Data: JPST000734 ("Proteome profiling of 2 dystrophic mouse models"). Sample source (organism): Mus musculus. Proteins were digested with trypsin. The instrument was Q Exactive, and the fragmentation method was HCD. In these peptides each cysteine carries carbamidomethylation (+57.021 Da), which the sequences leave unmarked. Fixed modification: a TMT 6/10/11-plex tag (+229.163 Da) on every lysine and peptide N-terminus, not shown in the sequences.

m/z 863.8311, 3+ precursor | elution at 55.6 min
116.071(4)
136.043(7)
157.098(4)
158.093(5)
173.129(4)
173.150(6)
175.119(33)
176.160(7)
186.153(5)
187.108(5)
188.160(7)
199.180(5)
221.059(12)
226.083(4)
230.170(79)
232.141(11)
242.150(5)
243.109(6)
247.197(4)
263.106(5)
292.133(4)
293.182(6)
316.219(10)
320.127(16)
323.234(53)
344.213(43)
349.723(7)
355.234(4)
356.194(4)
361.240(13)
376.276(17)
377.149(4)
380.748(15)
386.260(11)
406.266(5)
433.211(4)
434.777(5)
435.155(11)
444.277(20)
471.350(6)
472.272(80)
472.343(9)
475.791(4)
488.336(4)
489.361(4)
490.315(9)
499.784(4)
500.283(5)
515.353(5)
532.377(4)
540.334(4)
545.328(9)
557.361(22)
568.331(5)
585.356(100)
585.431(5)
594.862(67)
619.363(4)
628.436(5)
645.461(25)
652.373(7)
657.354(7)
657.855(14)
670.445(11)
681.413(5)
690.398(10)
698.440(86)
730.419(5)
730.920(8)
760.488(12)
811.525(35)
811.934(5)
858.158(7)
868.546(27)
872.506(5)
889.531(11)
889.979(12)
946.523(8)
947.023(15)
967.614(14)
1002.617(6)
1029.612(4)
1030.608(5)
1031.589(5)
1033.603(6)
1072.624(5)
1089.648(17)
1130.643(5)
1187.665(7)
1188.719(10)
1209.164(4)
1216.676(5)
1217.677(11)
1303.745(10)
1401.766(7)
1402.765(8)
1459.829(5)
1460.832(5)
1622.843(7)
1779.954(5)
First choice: NQLILGVM[Dioxidation]GVDVSLEDIKR
Certainty: very likely
Modified residues: dioxidation on M8
Calculated monoisotopic mass: 2588.4613 Da
Precursor error: +3.9 ppm
Cleavages seen: 18 of 18
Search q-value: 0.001
Protein: Voltage-dependent calcium channel subunit alpha-2/delta-1 (Cacna2d1, O08532)
Protein positions: 481-499
Protein's organism: Mus musculus
Order not fixed by the main ion series: none
Peak annotations:
internal GV	157.10
y1-NH3	158.09
y1	175.12
internal VS	187.11
internal M[Dioxidation]G	221.06
whole tag	230.17
internal QL	242.15
internal VM[Dioxidation]	263.11
a1	316.22
internal GVM[Dioxidation]	320.13
y3++	323.23
b1	344.21
internal QLI	355.23
internal GVM[Dioxidation]G	377.15
y4++	380.75
internal LGVM[Dioxidation]	433.21
internal M[Dioxidation]GVD	435.16
a2	444.28
internal IK	471.35
b2	472.27
y2-NH3	515.35
y2	532.38
y7++	545.33
a3	557.36
b3-NH3	568.33
b3	585.36
y8++	594.86
y3-NH3	628.44
y3	645.46
y9++	652.37
a4	670.45
b4-NH3	681.41
b4	698.44
y11++	730.42
y11++ iso1	730.92
y4	760.49
b5	811.53
y12++	811.93
precursor-NH3+++	858.16
b6	868.55
y5-NH3	872.51
y5	889.53
y14++	889.98
y15++	946.52
y15++ iso1	947.02
b7	967.61
y6	1002.62
y7-NH3	1072.62
y7	1089.65
b8	1130.64
b9	1187.67
y8	1188.72
y9	1303.75
b11	1401.77
b11 iso1	1402.77
y11	1459.83
y11 iso1	1460.83